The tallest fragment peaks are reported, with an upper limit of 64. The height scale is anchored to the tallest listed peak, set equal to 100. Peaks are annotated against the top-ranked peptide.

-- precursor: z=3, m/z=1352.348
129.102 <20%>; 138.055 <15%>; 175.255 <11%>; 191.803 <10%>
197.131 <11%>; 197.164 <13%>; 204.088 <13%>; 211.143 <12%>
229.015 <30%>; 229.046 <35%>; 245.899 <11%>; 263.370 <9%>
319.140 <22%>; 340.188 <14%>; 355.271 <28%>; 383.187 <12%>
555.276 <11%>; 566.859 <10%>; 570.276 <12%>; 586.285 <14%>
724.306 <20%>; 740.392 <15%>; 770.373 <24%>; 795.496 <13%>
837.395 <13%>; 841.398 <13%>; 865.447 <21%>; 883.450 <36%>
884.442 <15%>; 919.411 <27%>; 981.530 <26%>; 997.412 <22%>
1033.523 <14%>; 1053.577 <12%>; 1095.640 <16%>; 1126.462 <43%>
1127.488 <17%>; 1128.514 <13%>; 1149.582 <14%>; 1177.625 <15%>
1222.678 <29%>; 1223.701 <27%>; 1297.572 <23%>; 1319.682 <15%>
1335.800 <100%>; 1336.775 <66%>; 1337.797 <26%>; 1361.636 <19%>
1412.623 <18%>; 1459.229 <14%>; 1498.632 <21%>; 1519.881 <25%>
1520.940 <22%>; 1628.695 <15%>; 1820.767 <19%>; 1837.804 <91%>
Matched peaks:
319.140 → y(2)
724.306 → y(5)
837.395 → y(6)
997.412 → y(7)
1126.462 → y(8)
1498.632 → y(12)
1837.804 → y(15)
919.411 → y(15)²⁺
355.271 → b(3)
795.496 → b(7)
1335.800 → b(12)
1519.881 → b(14)
1820.767 → y(15)-NH3
340.188 → internal-PLE
555.276 → internal-PSPTAT
570.276 → internal-PTLEE
586.285 → internal-PTATSQ
Putative IDs:
- KIIPTLEEGLQLPSPTATSQLPLESDAVEC[+57.0215]LNYQHY (confidence 90%)
Mods: carbamidomethylation on C30 | Chemical formula: C180H284N44O60S | Monoisotopic mass: 4054.0245 Da | Share of listed intensity explained: 40% | Bonds covered: 11 of 35 | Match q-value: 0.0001 | From protein: Heterogeneous nuclear ribonucleoprotein K (HNRNPK, P61978) | Measured neutral mass: 4054.022 Da

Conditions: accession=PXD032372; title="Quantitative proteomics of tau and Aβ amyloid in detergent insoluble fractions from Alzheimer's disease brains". The sample derives from Homo sapiens. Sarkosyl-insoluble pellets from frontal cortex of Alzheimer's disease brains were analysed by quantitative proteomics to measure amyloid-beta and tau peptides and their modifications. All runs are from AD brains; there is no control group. Digestion enzyme: Lys-N. Spectra were acquired by HCD fragmentation; the instrument was Orbitrap Eclipse.